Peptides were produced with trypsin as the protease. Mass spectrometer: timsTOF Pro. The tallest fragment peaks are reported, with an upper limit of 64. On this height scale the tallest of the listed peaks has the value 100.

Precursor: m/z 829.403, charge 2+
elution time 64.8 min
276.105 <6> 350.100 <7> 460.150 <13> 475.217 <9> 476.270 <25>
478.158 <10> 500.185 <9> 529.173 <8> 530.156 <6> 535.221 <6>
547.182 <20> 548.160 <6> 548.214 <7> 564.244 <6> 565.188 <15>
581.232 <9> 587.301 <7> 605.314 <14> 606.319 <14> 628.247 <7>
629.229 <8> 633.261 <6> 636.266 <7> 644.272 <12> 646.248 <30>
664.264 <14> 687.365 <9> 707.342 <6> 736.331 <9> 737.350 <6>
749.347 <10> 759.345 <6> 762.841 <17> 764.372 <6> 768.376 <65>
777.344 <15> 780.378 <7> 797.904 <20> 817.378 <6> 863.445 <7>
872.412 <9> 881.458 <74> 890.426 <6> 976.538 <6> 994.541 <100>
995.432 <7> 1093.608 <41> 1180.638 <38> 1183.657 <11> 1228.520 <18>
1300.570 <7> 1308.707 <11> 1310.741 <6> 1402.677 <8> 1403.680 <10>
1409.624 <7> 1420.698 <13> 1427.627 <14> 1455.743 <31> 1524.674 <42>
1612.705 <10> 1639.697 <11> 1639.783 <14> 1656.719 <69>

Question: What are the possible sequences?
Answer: DSM(ox)QSVILYESLEK 0.99

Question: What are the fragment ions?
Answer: 350.100 = b3, 460.150 = b4-18, 476.270 = y4, 478.158 = b4, 547.182 = b5-18, 548.160 = b5-17, 565.188 = b5, 587.301 = y5-18, 605.314 = y5, 636.266 = a6, 646.248 = b6-18, 664.264 = b6, 749.347 = a7, 768.376 = y6, 777.344 = b7, 863.445 = y7-18, 872.412 = b8-18, 881.458 = y7, 890.426 = b8, 976.538 = y8-18, 994.541 = y8, 1093.608 = y9, 1180.638 = y10, 1308.707 = y11, 1455.743 = y12

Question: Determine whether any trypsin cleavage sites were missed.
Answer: No.

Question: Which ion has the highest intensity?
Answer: m/z 994.541 is y8: the last 8 residues (ILYESLEK), charge 1+.

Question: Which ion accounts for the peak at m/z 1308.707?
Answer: m/z 1308.707 is due to y11, that is, the last 11 residues (QSVILYESLEK), charge 1+.